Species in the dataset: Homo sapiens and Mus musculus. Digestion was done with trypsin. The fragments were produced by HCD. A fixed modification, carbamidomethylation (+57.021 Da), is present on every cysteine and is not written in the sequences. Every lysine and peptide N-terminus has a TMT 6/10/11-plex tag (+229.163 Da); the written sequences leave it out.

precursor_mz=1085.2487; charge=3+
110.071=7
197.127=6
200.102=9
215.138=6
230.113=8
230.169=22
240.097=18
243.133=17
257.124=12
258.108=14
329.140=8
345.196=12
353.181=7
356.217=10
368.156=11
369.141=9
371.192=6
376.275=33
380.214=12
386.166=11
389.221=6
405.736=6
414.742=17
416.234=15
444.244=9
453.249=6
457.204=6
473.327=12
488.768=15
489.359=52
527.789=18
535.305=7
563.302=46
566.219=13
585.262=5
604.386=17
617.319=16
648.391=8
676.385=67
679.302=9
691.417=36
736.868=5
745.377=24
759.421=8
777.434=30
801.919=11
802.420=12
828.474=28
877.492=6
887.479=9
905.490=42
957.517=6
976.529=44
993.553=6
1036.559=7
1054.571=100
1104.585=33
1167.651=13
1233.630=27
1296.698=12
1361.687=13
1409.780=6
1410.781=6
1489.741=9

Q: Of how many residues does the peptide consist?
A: 24 residues in total.

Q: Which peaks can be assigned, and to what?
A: [(376.275, "y_1"), (489.359, "y_2"), (604.386, "y_3"), (691.417, "y_4"), (828.474, "y_5"), (414.742, "y_5 2+"), (957.517, "y_6"), (1054.571, "y_7"), (527.789, "y_7 2+"), (1167.651, "y_8"), (1296.698, "y_9"), (1409.780, "y_10"), (345.196, "b_1"), (416.234, "b_2"), (563.302, "b_3"), (676.385, "b_4"), (777.434, "b_5"), (905.490, "b_6"), (976.529, "b_7"), (1104.585, "b_8"), (1233.630, "b_9"), (1361.687, "b_10"), (1489.741, "b_11"), (405.736, "y_5-H2O 2+"), (1036.559, "y_7-H2O"), (759.421, "b_5-H2O"), (887.479, "b_6-H2O"), (535.305, "a_3"), (648.391, "a_4"), (877.492, "a_6"), (197.127, "int IT-H2O"), (200.102, "int QA"), (215.138, "int IT"), (230.113, "int TQ"), (240.097, "int QE-H2O"), (243.133, "int IE"), (257.124, "int QQ"), (258.108, "int QE"), (353.181, "int QIE-H2O"), (356.217, "int IEL"), (368.156, "int QEQ-H2O"), (371.192, "int QIE"), (386.166, "int QEQ"), (457.204, "int QAQE"), (566.219, "int PEHSD"), (679.302, "int PEHSDI"), (110.071, "imm. H"), (230.169, "intact tag"), (1410.781, "y_10 isotope")]

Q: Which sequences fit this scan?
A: DAFITQAQEQQIELLEIPEHSDIK
Match probability: 0.99

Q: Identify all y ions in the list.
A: y1, y2, y3, y4, y5, y6, y7, y8, y9 and y10.